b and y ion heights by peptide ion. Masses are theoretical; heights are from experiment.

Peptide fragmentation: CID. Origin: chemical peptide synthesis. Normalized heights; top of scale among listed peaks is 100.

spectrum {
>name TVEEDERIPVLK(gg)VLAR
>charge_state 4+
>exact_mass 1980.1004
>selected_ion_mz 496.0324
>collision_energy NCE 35
(175.119,1) (y1);(201.123,8) (b2);(246.156,4) (y2);(350.727,4) (y5^2);(359.240,8) (y3);(407.269,5) (y6^2)
(458.309,13) (y4);(459.209,3) (b4);(469.965,34) (y11^3);(486.735,1) (b8^2);(505.329,3) (y8^2);(508.607,2) (b12^3)
(535.262,2) (b9^2);(541.630,1) (b13^3);(551.321,3) (y13^3);(574.235,5) (b5);(584.796,5) (b10^2);(594.335,100) (y14^3)
(627.358,6) (y15^3);(641.338,4) (b11^2);(700.446,2) (y5);(761.957,4) (y12^2);(813.531,1) (y6);(972.463,1) (b8)
}

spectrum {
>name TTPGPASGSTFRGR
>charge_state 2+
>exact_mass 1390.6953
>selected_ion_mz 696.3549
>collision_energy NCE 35
(518.270,6) (y10^2);(546.781,1) (y11^2);(580.788,1) (b12^2);(595.307,100) (y12^2);(636.358,2) (y5);(645.831,3) (y13^2)
(669.320,2) (b8);(780.411,1) (y7);(867.443,1) (y8);(1092.554,1) (y11);(1160.569,1) (b12);(1189.607,2) (y12)
(1217.591,2) (b13)
}

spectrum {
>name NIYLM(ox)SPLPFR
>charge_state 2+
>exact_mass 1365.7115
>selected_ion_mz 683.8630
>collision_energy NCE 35
(228.134,14) (b2);(322.187,1) (y2);(391.198,30) (b3);(419.240,67) (y3);(432.226,2) (y7^2);(504.282,15) (b4)
(532.324,4) (y4);(570.299,81) (y9^2);(626.842,4) (y10^2);(629.377,28) (y5);(651.317,31) (b5);(716.409,45) (y6)
(738.349,17) (b6);(835.402,2) (b7);(863.444,47) (y7);(948.486,44) (b8);(976.528,42) (y8);(1045.539,1) (b9)
(1139.592,100) (y9);(1192.607,11) (b10)
}

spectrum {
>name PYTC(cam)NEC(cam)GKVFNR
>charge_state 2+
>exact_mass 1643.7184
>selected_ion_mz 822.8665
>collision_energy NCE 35
(261.123,3) (b2);(289.162,5) (y2);(362.171,6) (b3);(436.230,36) (y3);(505.248,4) (y8^2);(522.202,4) (b4)
(535.299,37) (y4);(562.269,7) (y9^2);(636.245,4) (b5);(642.285,13) (y10^2);(663.394,6) (y5);(678.789,1) (b11^2)
(692.808,100) (y11^2);(720.415,24) (y6);(735.811,4) (b12^2);(765.287,16) (b6);(774.340,36) (y12^2);(880.446,38) (y7)
(925.318,5) (b7);(982.339,1) (b8);(1009.488,20) (y8);(1110.434,21) (b9);(1123.531,24) (y9);(1209.503,23) (b10)
(1283.562,19) (y10);(1356.571,7) (b11);(1384.610,15) (y11);(1470.614,10) (b12);(1547.673,2) (y12)
}

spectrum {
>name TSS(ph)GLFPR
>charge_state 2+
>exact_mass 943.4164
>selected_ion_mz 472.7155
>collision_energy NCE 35
(175.119,14) (y1);(189.087,26) (b2);(272.172,66) (y2);(295.176,1) (y5^2);(356.085,8) (b3);(378.676,39) (y6^2)
(413.107,3) (b4);(419.240,100) (y3);(422.192,13) (y7^2);(526.191,16) (b5);(532.324,7) (y4);(589.346,13) (y5)
(673.259,17) (b6);(756.344,39) (y6);(770.312,7) (b7);(843.376,2) (y7)
}